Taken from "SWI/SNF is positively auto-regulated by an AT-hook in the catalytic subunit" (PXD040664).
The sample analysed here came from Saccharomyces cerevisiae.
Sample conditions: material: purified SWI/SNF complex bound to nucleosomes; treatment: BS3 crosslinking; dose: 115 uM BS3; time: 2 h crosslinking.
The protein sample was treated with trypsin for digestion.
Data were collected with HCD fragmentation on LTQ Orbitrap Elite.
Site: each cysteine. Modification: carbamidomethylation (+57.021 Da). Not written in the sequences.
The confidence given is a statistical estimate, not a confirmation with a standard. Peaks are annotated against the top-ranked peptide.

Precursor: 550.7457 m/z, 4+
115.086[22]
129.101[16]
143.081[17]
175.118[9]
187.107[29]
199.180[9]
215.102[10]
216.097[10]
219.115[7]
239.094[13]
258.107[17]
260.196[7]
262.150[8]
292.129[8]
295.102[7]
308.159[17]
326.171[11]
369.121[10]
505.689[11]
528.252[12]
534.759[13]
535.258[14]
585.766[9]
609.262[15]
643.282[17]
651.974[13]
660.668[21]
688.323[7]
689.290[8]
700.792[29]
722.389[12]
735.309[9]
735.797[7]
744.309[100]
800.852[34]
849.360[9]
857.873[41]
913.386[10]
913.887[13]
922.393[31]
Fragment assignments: 115.086 = a2, 143.081 = b2, 175.118 = y1, 187.107 = int. DV-28, 215.102 = int. DV, 258.107 = b3, 262.150 = y2, 528.252 = y8^2, 585.766 = y9^2, 643.282 = y10^2, 700.792 = y11^2, 735.309 = y12-18^2, 735.797 = y12-17^2, 744.309 = y12^2, 800.852 = y13^2, 849.360 = y14-17^2, 857.873 = y14^2, 913.386 = y15-18^2, 913.887 = y15-17^2, 922.393 = y15^2
Matches: {"AADVENLSDDDEHRQNESR": "99%"}
PTMs: none
Theoretical neutral mass: 2198.9424 Da
Mass error: +5.1 ppm
Measured neutral mass: 2198.954 Da